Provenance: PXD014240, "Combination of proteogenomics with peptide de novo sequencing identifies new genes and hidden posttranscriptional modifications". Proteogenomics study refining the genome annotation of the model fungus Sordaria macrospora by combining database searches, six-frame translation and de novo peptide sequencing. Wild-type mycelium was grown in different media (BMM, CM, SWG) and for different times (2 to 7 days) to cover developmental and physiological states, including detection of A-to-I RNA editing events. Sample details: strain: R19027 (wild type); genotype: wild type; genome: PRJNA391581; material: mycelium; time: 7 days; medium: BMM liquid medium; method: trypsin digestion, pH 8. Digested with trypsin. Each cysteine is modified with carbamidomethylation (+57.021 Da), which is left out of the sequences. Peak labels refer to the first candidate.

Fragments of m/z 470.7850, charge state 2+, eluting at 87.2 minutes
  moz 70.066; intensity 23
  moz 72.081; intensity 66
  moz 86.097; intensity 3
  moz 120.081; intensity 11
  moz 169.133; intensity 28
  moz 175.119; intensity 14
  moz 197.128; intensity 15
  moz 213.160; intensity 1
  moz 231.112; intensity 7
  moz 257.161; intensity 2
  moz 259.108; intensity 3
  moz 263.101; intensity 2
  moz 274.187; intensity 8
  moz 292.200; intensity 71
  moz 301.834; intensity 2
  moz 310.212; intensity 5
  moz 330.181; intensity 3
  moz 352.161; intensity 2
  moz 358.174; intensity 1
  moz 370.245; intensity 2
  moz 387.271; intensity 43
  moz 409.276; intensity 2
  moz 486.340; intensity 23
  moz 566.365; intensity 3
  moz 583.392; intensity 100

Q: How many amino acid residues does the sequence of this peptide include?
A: Residues: 8.

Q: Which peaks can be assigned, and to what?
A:
imm(P)	70.066
imm(V)	72.081
imm(L/I)	86.097
imm(F)	120.081
VP-CO internal	169.133
y1	175.119
VP internal	197.128
VL internal	213.160
a2	231.112
y2-NH3	257.161
b2	259.108
y2	274.187
y5++	292.200
PVL internal	310.212
a3	330.181
b3	358.174
y3-NH3	370.245
y3	387.271
y4	486.340
y5-NH3	566.365
y5	583.392

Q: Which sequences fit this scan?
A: (-17.03)-QFVPVLVR (99%)

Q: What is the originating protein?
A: AP-1 complex subunit gamma (SMACR_04465, A0A8S8ZWY4), residues 219 to 226.

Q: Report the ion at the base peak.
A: m/z 583.392 is due to y5, that is, the last 5 residues (PVLVR), charge 1+.

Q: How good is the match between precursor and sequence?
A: A theoretical m/z of 470.7844 puts the error at +1.3 ppm.

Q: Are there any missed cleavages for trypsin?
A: No site was missed.